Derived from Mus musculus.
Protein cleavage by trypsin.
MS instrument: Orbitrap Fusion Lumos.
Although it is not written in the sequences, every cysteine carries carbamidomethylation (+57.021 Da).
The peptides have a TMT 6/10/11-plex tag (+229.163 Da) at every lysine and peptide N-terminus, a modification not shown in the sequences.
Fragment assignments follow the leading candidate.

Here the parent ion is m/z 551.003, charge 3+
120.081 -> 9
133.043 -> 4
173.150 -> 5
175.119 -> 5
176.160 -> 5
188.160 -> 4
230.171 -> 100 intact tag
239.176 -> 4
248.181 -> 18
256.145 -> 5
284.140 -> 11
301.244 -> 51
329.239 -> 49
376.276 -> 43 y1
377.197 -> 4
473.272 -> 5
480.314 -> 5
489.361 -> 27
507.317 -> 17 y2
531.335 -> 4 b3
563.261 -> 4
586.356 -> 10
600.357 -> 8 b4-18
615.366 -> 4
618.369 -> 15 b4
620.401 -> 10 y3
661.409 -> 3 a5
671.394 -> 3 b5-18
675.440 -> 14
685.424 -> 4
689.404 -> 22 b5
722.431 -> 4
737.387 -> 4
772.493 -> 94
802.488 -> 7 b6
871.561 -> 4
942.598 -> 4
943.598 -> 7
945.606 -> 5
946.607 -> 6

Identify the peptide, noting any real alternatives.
{"TSLSALTQLMK": "almost certain"}

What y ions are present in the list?
y1, y2 and y3.

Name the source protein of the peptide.
Syntaxin-binding protein 3 (Stxbp3, Q60770), residues 322 to 332.

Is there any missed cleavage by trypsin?
Missed cleavages: none.